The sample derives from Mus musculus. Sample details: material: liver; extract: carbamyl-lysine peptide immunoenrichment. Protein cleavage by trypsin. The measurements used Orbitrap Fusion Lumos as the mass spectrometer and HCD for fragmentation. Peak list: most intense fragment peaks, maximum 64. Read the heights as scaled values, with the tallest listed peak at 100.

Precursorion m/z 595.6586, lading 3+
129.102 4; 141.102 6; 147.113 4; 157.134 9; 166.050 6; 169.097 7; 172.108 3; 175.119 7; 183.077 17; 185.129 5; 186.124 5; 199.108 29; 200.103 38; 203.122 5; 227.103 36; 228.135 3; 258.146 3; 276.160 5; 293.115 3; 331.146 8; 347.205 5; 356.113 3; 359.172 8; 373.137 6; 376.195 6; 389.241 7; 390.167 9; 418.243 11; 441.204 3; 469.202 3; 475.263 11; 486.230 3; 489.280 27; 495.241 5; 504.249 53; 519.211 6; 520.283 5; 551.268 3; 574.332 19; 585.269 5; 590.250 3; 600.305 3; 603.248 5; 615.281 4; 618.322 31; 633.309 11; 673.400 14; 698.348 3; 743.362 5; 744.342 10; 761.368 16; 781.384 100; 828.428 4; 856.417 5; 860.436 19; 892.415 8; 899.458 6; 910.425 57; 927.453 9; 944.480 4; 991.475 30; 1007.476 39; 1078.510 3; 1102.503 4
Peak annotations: 175.119 -> y1, 359.172 -> b3, 376.195 -> y4, 475.263 -> y5, 574.332 -> y6, 585.269 -> b5, 673.400 -> y7, 698.348 -> b6, 781.384 -> b7-H2O, 828.428 -> a8, 856.417 -> b8, 899.458 -> a9, 910.425 -> b9-NH3, 927.453 -> b9
Rank 1: SDRPELTGAK(+57.02)VVVSGGR
Estimated confidence: 0.90
Next best: nothing close
Mods: carbamidomethylation on K10 | Formula: C74H129N25O26 | Calculated mass: 1783.9541 Da | Precursor error: -0.0 ppm | Backbone bonds with an ion: 10 of 16 | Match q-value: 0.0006 | Observed mass: 1783.954 Da | Residues the ladder does not order: S1-R3, P4-E5, T7-G8, S14-G16